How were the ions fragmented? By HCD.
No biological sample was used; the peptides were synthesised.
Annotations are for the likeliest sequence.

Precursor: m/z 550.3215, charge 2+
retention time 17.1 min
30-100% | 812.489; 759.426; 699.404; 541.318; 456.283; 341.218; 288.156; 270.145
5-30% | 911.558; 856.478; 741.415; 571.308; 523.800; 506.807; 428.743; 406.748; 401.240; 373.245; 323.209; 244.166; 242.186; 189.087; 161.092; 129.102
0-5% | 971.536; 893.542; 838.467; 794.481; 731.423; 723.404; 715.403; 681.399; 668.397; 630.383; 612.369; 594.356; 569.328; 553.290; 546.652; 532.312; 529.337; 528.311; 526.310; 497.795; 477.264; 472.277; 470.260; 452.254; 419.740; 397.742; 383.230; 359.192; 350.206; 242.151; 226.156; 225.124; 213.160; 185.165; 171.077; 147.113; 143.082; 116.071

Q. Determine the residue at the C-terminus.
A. Residue: lysine (K).

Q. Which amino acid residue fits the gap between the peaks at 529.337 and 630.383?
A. A residue mass of 101.048, that of threonine (T), matches the observed gap of 101.046.

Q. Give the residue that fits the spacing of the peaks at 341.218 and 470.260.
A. The interval measures 129.042 and matches glutamate (E), residue mass 129.043.

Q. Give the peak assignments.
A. y3 (341.218); prec-H2O^2 (541.318); b3-H2O (270.145); y8^2 (456.283); y7 (812.489); y6 (699.404); b7 (759.426); b3 (288.156); y5 (571.308); b2 (189.087); y8 (911.558); y2 (244.166); b4 (401.240); b7-H2O (741.415); y9^2 (506.807); y7^2 (406.748); a2 (161.092); b8 (856.478); y1-H2O (129.102); b8^2 (428.743); int(IK) (242.186); y3-H2O (323.209); a4 (373.245); b6 (630.383); b2-H2O (171.077); y4 (470.260); y6^2 (350.206); y2-H2O (226.156); y1 (147.113); y7-H2O (794.481); b6-H2O (612.369); y6-H2O (681.399); y4-H2O (452.254); int(VI-CO) (185.165); b5 (529.337); b8-H2O^2 (419.740); int(KTE) (359.192); int(VI) (213.160); int(IKTE) (472.277); b4-H2O (383.230); y9-H2O^2 (497.795); y8-H2O (893.542); y7-H2O^2 (397.742); b8-H2O (838.467)

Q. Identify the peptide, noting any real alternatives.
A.
  STVIKTEPPK - very strong, 99%

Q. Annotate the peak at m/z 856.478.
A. m/z 856.478 represents b8, namely the first 8 residues (STVIKTEP), charge 1+.

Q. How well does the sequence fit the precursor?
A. The theoretical m/z is 550.3215, which gives an error of 0.0 ppm.

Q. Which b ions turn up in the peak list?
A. b2, b3, b4, b5, b6, b7 and b8.

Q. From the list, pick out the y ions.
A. y1, y2, y3, y4, y5, y6, y7, y8 and y9.